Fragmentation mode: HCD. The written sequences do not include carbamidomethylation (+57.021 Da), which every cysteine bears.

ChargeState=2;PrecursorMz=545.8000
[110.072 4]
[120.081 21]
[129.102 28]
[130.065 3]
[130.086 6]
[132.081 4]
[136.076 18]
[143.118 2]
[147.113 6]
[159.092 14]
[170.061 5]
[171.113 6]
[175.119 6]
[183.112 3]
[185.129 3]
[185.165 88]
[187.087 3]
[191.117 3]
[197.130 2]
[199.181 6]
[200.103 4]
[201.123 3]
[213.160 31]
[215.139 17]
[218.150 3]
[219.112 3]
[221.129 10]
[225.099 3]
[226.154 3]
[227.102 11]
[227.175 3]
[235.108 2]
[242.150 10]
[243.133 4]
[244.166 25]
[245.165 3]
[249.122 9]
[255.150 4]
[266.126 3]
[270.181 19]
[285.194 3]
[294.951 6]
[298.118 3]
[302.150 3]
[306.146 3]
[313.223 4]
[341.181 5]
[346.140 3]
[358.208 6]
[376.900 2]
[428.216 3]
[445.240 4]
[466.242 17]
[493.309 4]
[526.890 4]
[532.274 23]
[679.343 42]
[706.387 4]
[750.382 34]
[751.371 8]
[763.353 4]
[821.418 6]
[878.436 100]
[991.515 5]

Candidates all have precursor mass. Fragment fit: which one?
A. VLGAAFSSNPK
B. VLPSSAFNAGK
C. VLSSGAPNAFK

Pick A, VLGAAFSSNPK. Matching b and y ions: 12 for A, 4 for B and 4 for C.

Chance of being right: 99%
Peak labels: 147.11 is y1 +K; 244.17 is y2 +P; 358.21 is y3 +N; 445.24 is y4 +S; 532.27 is y5 +S; 679.34 is y6 +F; 750.38 is y7 +A; 821.42 is y8 +A; 878.44 is y9 +G; 991.52 is y10 +L; 213.16 is b2 +VL; 270.18 is b3 +G; 129.10 is y1-H2O; 130.09 is y1-NH3; 226.15 is y2-H2O; 341.18 is y3-NH3; 428.22 is y4-NH3; 185.17 is a2; 143.12 is LG-CO internal; 171.11 is LG internal; 191.12 is AF-CO internal; 200.10 is GAA internal; 219.11 is AF internal; 235.11 is FS internal; 242.15 is LGA internal; 306.15 is AFS internal; 120.08 is imm F